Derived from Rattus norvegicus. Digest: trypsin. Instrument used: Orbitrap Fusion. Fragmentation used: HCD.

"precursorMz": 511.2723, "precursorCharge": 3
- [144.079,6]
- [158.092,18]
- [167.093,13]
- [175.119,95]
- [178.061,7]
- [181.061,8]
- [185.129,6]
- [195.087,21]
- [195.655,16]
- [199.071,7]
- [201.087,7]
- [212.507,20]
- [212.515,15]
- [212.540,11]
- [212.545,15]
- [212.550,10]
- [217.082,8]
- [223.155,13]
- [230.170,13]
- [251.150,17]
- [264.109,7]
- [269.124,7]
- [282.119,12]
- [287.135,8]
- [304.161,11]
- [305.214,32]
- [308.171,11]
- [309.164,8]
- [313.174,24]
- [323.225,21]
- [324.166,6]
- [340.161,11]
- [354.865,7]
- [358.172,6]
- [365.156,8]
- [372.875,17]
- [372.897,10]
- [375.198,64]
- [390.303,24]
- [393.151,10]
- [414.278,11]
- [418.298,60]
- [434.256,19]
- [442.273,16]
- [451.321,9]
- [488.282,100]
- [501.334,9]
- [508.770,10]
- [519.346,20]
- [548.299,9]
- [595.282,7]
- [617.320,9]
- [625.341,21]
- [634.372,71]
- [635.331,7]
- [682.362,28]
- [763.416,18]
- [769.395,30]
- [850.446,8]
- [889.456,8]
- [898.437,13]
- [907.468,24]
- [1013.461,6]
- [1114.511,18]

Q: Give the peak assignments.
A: y1 at 175.119 | y2 at 304.161 | y3 at 375.198 | y4 at 488.282 | y5 at 625.341 | y5++ at 313.174 | y6 at 682.362 | y7 at 769.395 | y8 at 898.437 | y9 at 1013.461 | y10 at 1114.511 | b1 at 418.298 | b2 at 519.346 | b3 at 634.372 | b4 at 763.416 | b5 at 850.446 | b6 at 907.468 | y1-NH3 at 158.092 | y2-NH3 at 287.135 | y3-NH3 at 358.172 | b2-H2O at 501.334 | b6-H2O at 889.456 | a1 at 390.303 | int(GH-CO) at 167.093 | int(LA) at 185.129 | int(GH) at 195.087 | int(TD-H2O) at 199.071 | int(AE) at 201.087 | int(TD) at 217.082 | int(HL-CO) at 223.155 | int(HL) at 251.150 | int(SGH-H2O) at 264.109 | int(SGH) at 282.119 | int(GHL) at 308.171 | cleaved tag at 305.214

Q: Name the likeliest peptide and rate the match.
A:
* [+304.2071]-ITDESGHLAER (0.99)

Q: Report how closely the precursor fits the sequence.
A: Calculated m/z 511.2727 implies an error of -0.8 ppm.

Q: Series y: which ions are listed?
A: y1, y2, y3, y4, y5, y6, y7, y8, y9 and y10.

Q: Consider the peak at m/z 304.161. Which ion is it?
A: The signal at m/z 304.161 is annotated y2: the last 2 residues (ER), charge 1+.